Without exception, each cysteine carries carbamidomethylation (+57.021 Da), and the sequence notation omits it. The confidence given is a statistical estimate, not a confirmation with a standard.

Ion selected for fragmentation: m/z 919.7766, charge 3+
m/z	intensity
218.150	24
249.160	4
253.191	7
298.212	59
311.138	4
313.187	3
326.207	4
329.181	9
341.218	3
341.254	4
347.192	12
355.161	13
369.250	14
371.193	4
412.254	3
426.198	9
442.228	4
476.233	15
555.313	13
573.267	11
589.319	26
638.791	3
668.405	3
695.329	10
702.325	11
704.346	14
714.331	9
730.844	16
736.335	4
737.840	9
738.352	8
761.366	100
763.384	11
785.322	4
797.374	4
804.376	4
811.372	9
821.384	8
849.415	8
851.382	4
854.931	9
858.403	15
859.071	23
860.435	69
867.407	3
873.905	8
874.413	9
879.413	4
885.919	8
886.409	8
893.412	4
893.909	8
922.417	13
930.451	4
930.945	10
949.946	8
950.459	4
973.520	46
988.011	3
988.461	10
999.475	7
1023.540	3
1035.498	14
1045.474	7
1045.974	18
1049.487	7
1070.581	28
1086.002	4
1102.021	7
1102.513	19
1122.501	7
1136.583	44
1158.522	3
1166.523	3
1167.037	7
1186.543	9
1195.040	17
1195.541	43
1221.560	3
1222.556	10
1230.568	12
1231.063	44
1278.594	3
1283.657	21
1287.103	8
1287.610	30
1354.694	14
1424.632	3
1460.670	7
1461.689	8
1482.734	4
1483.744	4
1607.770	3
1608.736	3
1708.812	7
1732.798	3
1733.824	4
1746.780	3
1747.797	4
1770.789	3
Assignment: AILAGELDDLPEQAFYLVGDIEEAK, carrying a calcium ion in place of two protons (+37.947 Da) at an undetermined site
Reliability: strong, 90%
Source protein: ATP synthase subunit beta (atpD, P26527)
Organism: Synechocystis sp.
Assignments: y7+ at 761.366 | y8+ at 860.435 | b3+ at 298.212 | y9+ at 973.520 | y10+ at 1136.583 | y21++ isotope at 1195.541 | y5+ at 589.319 | y2+ at 218.150 | y11+ at 1283.657 | y21++ at 1195.040 | y4+ at 476.233 | y23+++ at 858.403 | y6+ at 704.346 | y12+ at 1354.694 | b4+ at 369.250 | b6+ at 555.313 | PEQ internal at 355.161 | y22++ at 1230.568 | y3+ at 347.192 | PEQAF internal at 573.267 | PEQA internal at 426.198 | y3-H2O+ at 329.181 | y21-NH3++ at 1186.543 | y15++ at 854.931 | y23++ at 1287.103 | b8+ at 821.384 | b10+ at 1049.487 | y18++ at 1045.474 | y15+ at 1708.812 | y19++ at 1102.021 | a4+ at 341.254 | LAGE internal at 371.193 | FY internal at 311.138 | y13+ isotope at 1483.744 | PEQAFY internal at 736.335 | y13+ at 1482.734 | y22-H2O++ at 1221.560 | b7+ at 668.405 | y23-NH3++ at 1278.594 | y20++ at 1166.523

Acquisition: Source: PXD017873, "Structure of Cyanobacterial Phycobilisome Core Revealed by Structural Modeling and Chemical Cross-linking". The sample was prepared from Synechocystis sp. PCC 6803 substr. GT-S. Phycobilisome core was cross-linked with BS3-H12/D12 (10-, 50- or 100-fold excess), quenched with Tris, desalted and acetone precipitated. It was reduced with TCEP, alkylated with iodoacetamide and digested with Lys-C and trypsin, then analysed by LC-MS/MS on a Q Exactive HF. Sample details: treatment: BS3 chemical cross-linking. Enzyme: trypsin. The instrument in this experiment was Q Exactive HF.